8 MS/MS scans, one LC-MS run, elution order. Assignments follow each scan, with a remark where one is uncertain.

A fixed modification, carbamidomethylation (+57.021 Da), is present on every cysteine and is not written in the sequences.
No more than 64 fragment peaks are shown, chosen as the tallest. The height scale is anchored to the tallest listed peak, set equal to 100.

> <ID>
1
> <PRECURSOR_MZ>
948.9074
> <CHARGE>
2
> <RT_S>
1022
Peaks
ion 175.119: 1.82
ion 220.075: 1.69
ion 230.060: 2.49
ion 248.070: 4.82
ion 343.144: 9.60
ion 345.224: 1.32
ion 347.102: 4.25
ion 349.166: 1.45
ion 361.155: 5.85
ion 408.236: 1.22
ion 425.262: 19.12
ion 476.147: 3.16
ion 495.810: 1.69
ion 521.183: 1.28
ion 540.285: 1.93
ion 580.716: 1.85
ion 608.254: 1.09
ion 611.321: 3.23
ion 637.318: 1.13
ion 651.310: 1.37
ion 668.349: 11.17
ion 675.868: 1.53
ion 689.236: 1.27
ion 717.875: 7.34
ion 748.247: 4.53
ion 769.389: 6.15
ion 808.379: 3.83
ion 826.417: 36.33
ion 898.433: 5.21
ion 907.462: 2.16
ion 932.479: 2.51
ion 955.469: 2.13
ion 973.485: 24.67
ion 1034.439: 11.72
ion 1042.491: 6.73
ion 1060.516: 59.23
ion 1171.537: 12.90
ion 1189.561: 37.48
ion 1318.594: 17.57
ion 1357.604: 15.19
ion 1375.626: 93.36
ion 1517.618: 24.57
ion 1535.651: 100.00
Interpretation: none found
Observed mass: 1895.800 Da

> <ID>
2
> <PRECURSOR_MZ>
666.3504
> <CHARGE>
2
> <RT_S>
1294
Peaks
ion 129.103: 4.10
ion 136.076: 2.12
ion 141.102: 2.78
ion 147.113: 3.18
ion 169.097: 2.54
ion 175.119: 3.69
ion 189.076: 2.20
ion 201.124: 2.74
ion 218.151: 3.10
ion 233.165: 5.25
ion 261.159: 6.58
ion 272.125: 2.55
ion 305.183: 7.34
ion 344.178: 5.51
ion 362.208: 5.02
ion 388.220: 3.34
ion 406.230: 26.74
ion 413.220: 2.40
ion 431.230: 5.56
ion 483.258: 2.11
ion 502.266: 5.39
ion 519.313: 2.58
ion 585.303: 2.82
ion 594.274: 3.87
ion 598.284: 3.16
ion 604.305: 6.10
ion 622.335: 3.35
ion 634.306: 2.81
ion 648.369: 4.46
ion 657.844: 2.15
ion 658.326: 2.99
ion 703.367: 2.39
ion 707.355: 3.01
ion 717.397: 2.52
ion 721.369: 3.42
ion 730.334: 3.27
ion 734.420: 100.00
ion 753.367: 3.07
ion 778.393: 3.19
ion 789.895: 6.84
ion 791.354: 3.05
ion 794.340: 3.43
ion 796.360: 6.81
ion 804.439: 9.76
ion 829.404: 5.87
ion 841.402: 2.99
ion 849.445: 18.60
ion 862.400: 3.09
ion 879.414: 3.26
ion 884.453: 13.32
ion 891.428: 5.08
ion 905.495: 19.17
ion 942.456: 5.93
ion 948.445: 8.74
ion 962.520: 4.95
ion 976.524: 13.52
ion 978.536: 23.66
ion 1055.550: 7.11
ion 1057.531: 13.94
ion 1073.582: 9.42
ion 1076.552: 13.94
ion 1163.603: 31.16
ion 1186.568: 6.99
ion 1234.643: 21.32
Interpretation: unidentified
Observed mass: 1330.686 Da

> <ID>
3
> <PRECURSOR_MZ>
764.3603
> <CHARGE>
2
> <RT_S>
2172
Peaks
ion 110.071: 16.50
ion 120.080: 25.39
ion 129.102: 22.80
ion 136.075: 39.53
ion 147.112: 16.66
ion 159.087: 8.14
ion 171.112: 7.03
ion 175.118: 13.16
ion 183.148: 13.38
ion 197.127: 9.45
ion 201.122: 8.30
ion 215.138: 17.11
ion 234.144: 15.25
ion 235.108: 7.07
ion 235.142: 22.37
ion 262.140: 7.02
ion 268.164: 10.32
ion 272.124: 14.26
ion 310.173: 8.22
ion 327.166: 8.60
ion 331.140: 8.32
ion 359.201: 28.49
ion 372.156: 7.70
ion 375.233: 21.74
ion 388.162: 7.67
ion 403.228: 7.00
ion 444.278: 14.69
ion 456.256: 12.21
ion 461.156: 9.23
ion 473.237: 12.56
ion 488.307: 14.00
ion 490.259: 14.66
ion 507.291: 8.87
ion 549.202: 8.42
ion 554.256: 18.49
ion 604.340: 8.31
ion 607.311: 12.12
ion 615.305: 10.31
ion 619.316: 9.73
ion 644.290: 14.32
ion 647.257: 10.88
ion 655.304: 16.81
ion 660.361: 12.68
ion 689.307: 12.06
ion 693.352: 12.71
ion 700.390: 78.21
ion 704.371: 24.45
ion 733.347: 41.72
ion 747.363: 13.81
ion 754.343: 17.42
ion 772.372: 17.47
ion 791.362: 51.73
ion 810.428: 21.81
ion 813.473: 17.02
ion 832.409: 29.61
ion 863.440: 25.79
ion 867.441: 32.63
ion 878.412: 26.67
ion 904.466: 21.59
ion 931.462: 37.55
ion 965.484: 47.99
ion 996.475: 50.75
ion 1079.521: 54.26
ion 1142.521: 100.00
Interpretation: AAEIM[Oxidation]EYTDLLDK, fairly high, 90%
Modifications: oxidation on M5
Observed mass: 1526.706 Da
Assigned peaks:
mz,ion
147.112,y_1
262.140,y_2
488.307,y_4
704.371,y_6
867.441,y_7
996.475,y_8
272.124,b_3
129.102,y_1-H2O
1079.521,y_9-CH4SO
136.075,imm. Y

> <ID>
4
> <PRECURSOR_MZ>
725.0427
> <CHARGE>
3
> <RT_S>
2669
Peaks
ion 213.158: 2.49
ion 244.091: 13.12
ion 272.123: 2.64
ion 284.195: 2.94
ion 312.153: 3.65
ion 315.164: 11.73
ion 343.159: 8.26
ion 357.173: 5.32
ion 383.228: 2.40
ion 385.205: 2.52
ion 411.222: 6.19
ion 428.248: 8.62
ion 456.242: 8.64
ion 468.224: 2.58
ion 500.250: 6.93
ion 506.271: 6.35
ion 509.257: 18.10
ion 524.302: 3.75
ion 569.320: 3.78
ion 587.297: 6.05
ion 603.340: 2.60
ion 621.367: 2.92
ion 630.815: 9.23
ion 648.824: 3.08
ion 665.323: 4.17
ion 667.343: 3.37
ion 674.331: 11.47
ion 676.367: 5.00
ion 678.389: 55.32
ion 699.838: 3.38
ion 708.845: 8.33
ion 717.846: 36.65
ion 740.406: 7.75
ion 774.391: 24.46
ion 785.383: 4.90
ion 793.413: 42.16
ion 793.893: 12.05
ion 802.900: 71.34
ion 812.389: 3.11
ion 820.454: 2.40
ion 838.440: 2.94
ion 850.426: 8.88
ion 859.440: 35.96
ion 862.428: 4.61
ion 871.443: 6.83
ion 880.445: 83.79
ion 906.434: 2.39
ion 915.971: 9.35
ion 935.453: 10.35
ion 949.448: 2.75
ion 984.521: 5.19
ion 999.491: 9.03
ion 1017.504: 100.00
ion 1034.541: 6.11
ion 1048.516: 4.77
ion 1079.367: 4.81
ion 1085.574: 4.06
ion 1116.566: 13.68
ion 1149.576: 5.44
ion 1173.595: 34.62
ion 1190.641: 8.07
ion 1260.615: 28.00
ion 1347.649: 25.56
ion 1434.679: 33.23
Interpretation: no peptide assigned
Observed mass: 2172.106 Da

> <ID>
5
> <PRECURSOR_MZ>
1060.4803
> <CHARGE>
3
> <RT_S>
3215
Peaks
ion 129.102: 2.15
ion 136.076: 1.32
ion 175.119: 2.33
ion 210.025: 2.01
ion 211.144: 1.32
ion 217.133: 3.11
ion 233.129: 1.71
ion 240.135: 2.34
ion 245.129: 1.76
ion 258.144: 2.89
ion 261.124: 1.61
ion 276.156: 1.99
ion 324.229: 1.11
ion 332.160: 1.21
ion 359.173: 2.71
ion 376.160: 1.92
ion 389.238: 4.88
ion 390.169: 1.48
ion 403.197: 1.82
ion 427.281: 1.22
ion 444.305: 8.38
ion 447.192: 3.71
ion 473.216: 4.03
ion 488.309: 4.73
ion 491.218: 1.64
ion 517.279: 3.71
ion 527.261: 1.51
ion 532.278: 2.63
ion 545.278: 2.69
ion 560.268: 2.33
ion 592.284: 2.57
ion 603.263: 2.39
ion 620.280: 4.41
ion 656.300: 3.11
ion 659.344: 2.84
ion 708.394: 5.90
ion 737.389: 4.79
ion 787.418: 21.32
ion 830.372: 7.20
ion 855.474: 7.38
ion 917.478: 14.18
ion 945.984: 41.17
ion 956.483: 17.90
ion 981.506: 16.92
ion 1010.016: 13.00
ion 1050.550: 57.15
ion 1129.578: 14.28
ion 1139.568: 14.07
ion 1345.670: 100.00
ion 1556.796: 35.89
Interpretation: no reliable match
Observed mass: 3178.419 Da

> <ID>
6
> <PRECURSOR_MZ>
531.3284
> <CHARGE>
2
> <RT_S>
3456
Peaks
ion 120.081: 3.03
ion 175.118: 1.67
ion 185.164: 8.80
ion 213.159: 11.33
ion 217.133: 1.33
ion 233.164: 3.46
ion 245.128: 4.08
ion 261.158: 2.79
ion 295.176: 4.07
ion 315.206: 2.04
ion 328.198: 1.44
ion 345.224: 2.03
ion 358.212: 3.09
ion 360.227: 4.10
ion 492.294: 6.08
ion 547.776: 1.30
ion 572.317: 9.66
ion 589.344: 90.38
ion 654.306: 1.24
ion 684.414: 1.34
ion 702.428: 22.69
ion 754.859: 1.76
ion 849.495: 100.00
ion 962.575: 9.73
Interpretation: VLFTAGKAVR, medium, 65%
Observed mass: 1060.642 Da
Assigned peaks:
mz,ion
175.118,y_1
345.224,y_3
702.428,y_7
849.495,y_8
962.575,y_9
213.159,b_2
360.227,b_3
328.198,y_3-NH3
684.414,y_7-H2O
185.164,a_2
233.164,internal LF-CO
261.158,internal LF
120.081,imm. F

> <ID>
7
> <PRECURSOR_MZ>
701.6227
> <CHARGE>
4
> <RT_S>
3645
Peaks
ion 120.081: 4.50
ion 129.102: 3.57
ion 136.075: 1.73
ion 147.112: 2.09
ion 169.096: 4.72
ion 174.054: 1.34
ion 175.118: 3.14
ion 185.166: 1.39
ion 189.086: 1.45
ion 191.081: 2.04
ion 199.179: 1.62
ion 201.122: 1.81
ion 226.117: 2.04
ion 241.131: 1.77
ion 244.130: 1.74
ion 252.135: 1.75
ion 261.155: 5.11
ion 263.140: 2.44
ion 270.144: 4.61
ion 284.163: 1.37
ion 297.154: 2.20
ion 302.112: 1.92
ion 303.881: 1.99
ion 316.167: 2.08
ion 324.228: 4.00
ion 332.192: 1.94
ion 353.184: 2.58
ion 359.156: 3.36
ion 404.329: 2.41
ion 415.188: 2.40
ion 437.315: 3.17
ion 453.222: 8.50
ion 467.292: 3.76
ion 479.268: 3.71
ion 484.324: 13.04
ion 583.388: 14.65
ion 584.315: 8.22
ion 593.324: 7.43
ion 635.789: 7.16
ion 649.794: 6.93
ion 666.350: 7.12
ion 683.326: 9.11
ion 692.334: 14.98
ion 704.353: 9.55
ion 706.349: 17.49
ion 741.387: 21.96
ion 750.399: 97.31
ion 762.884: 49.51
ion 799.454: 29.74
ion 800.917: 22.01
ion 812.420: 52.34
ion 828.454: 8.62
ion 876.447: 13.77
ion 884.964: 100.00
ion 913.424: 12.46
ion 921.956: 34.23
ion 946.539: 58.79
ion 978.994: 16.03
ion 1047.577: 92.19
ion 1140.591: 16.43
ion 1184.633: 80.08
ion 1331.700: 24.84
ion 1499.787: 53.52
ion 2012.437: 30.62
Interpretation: unknown
Observed mass: 2802.462 Da

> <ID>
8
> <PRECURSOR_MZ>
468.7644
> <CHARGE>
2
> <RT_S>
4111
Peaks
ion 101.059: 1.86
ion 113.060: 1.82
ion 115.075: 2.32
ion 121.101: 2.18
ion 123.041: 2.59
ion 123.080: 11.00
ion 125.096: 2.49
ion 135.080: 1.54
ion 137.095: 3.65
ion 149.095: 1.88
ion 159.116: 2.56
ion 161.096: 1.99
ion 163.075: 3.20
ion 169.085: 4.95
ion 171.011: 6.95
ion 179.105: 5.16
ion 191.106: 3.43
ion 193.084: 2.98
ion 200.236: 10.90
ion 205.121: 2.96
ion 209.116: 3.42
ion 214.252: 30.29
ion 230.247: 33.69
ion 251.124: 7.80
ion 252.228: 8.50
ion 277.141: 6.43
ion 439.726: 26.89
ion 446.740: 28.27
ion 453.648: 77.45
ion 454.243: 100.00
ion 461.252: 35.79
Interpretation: none found
Observed mass: 935.514 Da

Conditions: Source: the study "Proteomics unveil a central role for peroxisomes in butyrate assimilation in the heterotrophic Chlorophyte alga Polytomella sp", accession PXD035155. The specimen is from Polytomella sp. SAG 198.80. The study asks which metabolic pathways let the non-photosynthetic green alga Polytomella sp. assimilate butyrate, a volatile fatty acid found in dark fermentation effluents. Cells were grown on acetate or butyrate at 1 gC/L, sampled in exponential phase and compared by label-free quantitative proteomics, with three biological replicates per carbon source. Sample details: strain: SAG 198.80; material: cells; medium: HAP medium with acetate (1 gC/L); time: exponential growth phase. The protease used was trypsin. Acquisition was done on Q Exactive HF.